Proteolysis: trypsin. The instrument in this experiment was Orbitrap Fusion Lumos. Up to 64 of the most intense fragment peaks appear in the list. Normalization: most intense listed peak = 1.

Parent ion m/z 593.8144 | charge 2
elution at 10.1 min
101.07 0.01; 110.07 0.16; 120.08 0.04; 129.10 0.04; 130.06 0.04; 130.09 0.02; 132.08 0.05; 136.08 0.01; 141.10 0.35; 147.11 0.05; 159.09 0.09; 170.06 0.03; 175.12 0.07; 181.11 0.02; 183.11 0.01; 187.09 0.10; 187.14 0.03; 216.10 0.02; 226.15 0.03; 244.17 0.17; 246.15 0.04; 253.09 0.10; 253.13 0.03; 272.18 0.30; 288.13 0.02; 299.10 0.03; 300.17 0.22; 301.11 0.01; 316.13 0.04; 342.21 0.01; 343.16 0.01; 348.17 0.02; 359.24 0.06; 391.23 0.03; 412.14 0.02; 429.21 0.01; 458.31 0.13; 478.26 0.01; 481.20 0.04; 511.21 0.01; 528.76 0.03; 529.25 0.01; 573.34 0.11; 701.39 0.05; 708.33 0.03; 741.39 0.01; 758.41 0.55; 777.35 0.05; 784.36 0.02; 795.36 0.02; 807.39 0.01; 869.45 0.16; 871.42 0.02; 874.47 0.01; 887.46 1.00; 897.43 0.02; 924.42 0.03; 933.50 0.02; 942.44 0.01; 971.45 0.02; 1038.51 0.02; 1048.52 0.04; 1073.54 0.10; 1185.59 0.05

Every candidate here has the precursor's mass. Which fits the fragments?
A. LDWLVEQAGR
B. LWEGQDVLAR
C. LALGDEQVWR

The answer is B. For the b and y ions, the match counts are 2 for A, 11 for B and 2 for C.

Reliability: very strong
Fragment assignments:
| m/z | ion |
|---|---|
| 101.07 | immonium Q |
| 159.09 | immonium W |
| 175.12 | y1 |
| 246.15 | y2 |
| 272.18 | a2 |
| 288.13 | int(WE-CO) |
| 300.17 | b2 |
| 301.11 | int(GQD) |
| 316.13 | int(WE) |
| 342.21 | y3-NH3 |
| 343.16 | int(QDV) |
| 359.24 | y3 |
| 429.21 | b3 |
| 458.31 | y4 |
| 528.76 | y9-NH3++ |
| 573.34 | y5 |
| 701.39 | y6 |
| 741.39 | y7-NH3 |
| 758.41 | y7 |
| 869.45 | y8-H2O |
| 887.46 | y8 |
| 1073.54 | y9 |